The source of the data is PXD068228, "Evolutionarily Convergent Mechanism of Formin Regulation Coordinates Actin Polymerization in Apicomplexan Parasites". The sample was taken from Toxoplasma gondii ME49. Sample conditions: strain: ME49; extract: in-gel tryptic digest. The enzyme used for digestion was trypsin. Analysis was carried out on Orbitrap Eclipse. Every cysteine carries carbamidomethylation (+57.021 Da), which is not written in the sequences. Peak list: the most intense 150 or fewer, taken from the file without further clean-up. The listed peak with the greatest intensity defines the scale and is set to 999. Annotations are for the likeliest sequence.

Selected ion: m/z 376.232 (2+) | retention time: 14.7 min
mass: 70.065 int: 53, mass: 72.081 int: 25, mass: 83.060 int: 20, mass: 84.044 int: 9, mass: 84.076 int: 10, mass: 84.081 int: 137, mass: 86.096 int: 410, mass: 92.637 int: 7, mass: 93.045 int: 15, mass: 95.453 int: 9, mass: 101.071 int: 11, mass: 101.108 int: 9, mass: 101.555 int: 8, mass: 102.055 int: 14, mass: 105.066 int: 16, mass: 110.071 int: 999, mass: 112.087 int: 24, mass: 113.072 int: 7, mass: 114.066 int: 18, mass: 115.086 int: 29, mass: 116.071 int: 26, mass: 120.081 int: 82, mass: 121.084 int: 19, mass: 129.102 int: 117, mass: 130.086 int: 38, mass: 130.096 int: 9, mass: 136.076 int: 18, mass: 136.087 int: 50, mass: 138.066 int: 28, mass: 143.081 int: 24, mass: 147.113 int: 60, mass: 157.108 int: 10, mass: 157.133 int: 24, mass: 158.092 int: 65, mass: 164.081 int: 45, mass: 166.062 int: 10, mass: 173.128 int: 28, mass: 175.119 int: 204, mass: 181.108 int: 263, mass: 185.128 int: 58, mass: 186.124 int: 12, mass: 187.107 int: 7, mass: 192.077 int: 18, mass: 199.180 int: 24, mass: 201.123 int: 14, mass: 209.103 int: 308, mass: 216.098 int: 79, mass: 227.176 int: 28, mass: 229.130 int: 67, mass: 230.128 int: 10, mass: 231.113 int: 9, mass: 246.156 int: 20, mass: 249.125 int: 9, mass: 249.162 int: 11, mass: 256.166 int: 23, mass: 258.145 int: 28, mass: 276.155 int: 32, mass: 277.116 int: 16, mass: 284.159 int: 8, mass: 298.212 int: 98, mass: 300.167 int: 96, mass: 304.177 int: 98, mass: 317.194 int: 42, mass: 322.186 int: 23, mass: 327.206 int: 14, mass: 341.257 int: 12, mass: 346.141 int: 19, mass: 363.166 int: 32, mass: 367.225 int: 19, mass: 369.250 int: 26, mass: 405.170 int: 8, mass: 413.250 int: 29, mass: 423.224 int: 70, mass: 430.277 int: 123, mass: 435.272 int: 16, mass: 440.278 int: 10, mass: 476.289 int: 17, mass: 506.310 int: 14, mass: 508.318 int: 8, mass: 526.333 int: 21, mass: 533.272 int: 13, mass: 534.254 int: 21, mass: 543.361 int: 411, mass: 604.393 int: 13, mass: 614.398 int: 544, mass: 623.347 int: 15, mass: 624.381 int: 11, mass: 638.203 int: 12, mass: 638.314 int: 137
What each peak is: 110.071 Imm-H, 614.398 y6, 543.361 y5, 86.096 Imm-L/I, 209.103 b2, 181.108 a2, 175.119 y1, 430.277 y4, 304.177 b3-H2O, 298.212 int ALL, 300.167 y3-NH3, 229.130 y2-NH3, 158.092 y1-NH3, 185.128 int AL, 317.194 y3, 115.086 int AA-CO, 413.250 y4-NH3, 227.176 int LL, 369.250 int ALLA, 157.133 int AL-CO, 112.087 Imm-R-NH3, 199.180 int LL-CO, 143.081 int AA, 322.186 b3, 256.166 int LAA, 526.333 y5-NH3, 246.156 y2, 367.225 parent-H2O(2+), 435.272 b4, 506.310 b5, 157.108 y1-H2O
Assignment: HALLAAR
ID confidence: 0.99
Alternative assignments: none found
Elemental formula: C33H58N12O8 | Matched intensity: 73% | Backbone bonds with an ion: 6 of 6 | Measured neutral mass: 750.449 Da | Order not shown by the fragments: none